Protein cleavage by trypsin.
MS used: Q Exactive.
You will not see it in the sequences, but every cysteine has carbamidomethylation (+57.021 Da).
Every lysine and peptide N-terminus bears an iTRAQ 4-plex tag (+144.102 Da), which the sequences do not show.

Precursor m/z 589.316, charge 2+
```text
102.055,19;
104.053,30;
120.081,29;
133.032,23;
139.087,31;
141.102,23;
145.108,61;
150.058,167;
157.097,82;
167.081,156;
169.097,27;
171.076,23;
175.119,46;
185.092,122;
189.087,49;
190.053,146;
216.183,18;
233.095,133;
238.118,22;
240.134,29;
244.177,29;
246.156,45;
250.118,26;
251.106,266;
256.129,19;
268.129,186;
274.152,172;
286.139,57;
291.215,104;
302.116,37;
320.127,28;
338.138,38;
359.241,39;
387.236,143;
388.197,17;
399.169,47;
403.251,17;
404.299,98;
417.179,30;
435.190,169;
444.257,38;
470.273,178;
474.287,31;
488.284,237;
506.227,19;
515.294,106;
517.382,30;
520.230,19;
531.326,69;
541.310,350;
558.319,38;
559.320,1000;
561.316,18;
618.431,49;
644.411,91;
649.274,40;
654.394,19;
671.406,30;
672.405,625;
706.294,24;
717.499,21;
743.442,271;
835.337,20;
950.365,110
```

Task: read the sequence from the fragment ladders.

Precursor (2+) at m/z 589.316: neutral mass 1176.617 Da.

y ions: C-terminus first, starting mass water plus a proton (19.018):
y1 150.058: +131.040 = M
y2 251.106: +101.048 = T
y3 338.138: +87.032 = S
y4 435.190: +97.052 = P
y5 506.227: +71.037 = A
Going from the last y ion to the whole peptide (MH+): 671.40 = residues not identified by this step

From the N-terminus, the b series, with one proton (1.007) as its origin:
b1 274.152: +273.145 = E with the terminal +144.10
b2 387.236: +113.084 = L/I
b3 488.284: +101.048 = T
b4 559.320: +71.036 = A
b5 672.405: +113.085 = L/I
b6 743.442: +71.037 = A

Peptide match EITALAPSTM; calc. mass 1176.618 Da. The ladders do not distinguish L from I.

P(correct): 0.99
Fragment matches: {"E immonium": 102.055, "M immonium": 104.053, "internal AP-CO": 141.102, "intact tag": 145.108, "y1": 150.058, "internal PS-CO": 157.097, "internal PS-H2O": 167.081, "internal AP": 169.097, "internal ST-H2O": 171.076, "internal PS": 185.092, "internal ST": 189.087, "y2-H2O": 233.095, "internal APS-H2O": 238.118, "a1": 246.156, "y2": 251.106, "internal APS": 256.129, "internal PST-H2O": 268.129, "b1": 274.152, "internal PST": 286.139, "y3-H2O": 320.127, "y3": 338.138, "a2": 359.241, "b2": 387.236, "y4-H2O": 417.179, "y4": 435.190, "b3-H2O": 470.273, "b3": 488.284, "y5": 506.227, "a4": 531.326, "b4-H2O": 541.310, "b4": 559.320, "a5": 644.411, "b5-H2O": 654.394, "b5": 672.405, "b6": 743.442}